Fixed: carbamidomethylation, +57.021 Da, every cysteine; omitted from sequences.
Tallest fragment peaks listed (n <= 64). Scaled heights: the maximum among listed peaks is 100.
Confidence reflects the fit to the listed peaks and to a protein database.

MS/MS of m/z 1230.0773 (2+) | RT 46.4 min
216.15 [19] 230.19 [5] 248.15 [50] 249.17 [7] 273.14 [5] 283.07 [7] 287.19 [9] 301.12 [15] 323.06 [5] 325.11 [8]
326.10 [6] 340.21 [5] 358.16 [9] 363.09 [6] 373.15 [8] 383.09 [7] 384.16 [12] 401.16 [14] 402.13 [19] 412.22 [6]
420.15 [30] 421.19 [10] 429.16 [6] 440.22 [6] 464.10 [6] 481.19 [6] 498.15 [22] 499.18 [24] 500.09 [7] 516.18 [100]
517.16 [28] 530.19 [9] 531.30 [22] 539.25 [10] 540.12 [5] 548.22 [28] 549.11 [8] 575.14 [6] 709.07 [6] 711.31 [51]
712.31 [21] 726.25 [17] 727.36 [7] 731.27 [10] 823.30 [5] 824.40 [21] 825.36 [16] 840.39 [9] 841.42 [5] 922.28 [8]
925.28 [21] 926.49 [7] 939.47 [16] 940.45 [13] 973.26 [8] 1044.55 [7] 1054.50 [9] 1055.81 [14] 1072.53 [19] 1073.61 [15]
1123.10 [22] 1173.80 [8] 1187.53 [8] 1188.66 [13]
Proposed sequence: NTGKDPLNVDSMDFTLYQGDTK (prob. 99%)
Molecular formula: C105H163N27O39S | Share of listed intensity explained: 70% | Backbone bonds with an ion: 16 of 21 | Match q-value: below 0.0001 | Precursor neutral mass: 2458.140 Da
Peak assignments:
216.15 [19] [b2] 230.19 [5] [y2-H2O] 248.15 [50] [y2] 249.17 [7] [?] 273.14 [5] [b3] 283.07 [7] [?] 287.19 [9] [?] 301.12 [15] [?] 323.06 [5] [?] 325.11 [8] [?]
326.10 [6] [?] 340.21 [5] [?] 358.16 [9] [?] 363.09 [6] [y3] 373.15 [8] [a4] 383.09 [7] [b4-H2O] 384.16 [12] [b4-NH3] 401.16 [14] [b4] 402.13 [19] [y4-H2O] 412.22 [6] [?]
420.15 [30] [y4] 421.19 [10] [y4 isotope] 429.16 [6] [?] 440.22 [6] [?] 464.10 [6] [?] 481.19 [6] [?] 498.15 [22] [b5-H2O] 499.18 [24] [b5-NH3] 500.09 [7] [b5-NH3 isotope] 516.18 [100] [b5]
517.16 [28] [b5 isotope] 530.19 [9] [y5-H2O] 531.30 [22] [y5-NH3] 539.25 [10] [?] 540.12 [5] [?] 548.22 [28] [y5] 549.11 [8] [y5 isotope] 575.14 [6] [?] 709.07 [6] [?] 711.31 [51] [y6]
712.31 [21] [y6 isotope] 726.25 [17] [b7] 727.36 [7] [b7 isotope] 731.27 [10] [?] 823.30 [5] [b8-NH3] 824.40 [21] [y7] 825.36 [16] [?] 840.39 [9] [b8] 841.42 [5] [b8 isotope] 922.28 [8] [?]
925.28 [21] [?] 926.49 [7] [?] 939.47 [16] [b9] 940.45 [13] [?] 973.26 [8] [?] 1044.55 [7] [?] 1054.50 [9] [b10] 1055.81 [14] [?] 1072.53 [19] [y9] 1073.61 [15] [y9 isotope]
1123.10 [22] [?] 1173.80 [8] [?] 1187.53 [8] [y10] 1188.66 [13] [?]

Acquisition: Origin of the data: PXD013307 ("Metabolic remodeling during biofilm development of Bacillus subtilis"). Organism: Bacillus subtilis subsp. subtilis NCIB 3610 = ATCC 6051 = DSM 10. The sample: strain: NCIB 3610; material: pellicle biofilm cells; time: 32 h. Cleavage enzyme: trypsin. MS/MS fragmentation: HCD. The fragment scans are low resolution (about ±0.5 m/z).